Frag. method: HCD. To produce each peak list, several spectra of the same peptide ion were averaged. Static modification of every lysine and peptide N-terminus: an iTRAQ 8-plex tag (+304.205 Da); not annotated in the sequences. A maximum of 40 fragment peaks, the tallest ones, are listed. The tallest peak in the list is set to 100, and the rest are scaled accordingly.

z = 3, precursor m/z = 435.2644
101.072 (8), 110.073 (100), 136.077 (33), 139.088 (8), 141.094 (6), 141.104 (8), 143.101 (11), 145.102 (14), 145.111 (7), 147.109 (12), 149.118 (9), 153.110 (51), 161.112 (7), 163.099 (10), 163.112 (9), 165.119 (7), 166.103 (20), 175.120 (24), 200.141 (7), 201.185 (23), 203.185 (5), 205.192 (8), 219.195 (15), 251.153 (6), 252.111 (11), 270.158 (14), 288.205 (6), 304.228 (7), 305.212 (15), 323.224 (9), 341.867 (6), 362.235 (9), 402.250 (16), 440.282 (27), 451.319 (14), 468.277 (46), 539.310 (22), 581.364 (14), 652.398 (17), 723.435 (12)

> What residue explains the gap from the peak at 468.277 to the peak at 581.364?
The distance between the peaks is 113.087, which fits the residue mass of leucine or isoleucine (L/I), 113.084.

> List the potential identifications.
{"YIALHNIR": "99%"}

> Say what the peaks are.
110.073 (immonium H), 136.077 (immonium Y), 175.120 (y1), 251.153 (int. LH), 252.111 (int. HN), 270.158 (y4(2+)), 288.205 (y2), 305.212 (cleaved tag), 402.250 (y3), 440.282 (a1), 468.277 (b1), 539.310 (y4), 581.364 (b2), 652.398 (b3), 723.435 (y6)

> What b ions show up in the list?
b1, b2 and b3.

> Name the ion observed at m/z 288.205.
m/z 288.205 is due to y2, that is, the last 2 residues (IR), charge 1+.

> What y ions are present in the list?
y1, y2, y3, y4 and y6.

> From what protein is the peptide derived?
L-threonine dehydratase biosynthetic IlvA (ilvA, P04968), residues 299 to 306.